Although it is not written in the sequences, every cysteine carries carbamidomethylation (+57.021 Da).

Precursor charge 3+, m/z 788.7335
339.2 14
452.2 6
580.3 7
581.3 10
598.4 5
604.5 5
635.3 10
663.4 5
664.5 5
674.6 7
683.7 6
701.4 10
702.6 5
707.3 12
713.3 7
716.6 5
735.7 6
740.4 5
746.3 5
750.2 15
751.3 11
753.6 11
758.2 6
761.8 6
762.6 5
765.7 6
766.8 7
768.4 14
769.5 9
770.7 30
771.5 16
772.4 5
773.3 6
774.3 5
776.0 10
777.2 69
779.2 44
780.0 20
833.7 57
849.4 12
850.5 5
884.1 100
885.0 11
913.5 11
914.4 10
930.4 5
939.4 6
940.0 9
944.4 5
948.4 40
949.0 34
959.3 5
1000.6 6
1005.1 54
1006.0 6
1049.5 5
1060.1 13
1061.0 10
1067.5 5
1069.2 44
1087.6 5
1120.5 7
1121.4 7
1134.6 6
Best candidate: QVQLETSPPTYASIVDSESGKK
ID confidence: fairly high, 90%
Modifications: none
Monoisotopic mass: 2363.1856 Da
Error: -2.9 ppm
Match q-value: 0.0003
Order not fixed by the main ion series: Q1-V2, S7-Y11, S13-I14, S17-K22
Peak assignments:
b3-NH3: 339.2
b4-NH3: 452.2
b5-H2O: 580.3
b5-NH3: 581.3
b5: 598.4
y6: 635.3
y7: 750.2
b7-H2O: 768.4
y16++: 833.7
y8: 849.4
y8 iso1: 850.5
y17++: 884.1
y9-H2O: 944.4
y18++: 948.4
y19++: 1005.1
y10: 1049.5
y20-H2O++: 1060.1
y20++: 1069.2
y11: 1120.5

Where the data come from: In terms of species, the sample is from Magallana gigas. Conditions of this sample: material: gill mitochondria; extract: phosphoprotein-enriched mitochondrial proteins. The protein sample was treated with trypsin for digestion. Low-resolution MS/MS; allow 0.5 m/z on fragment masses.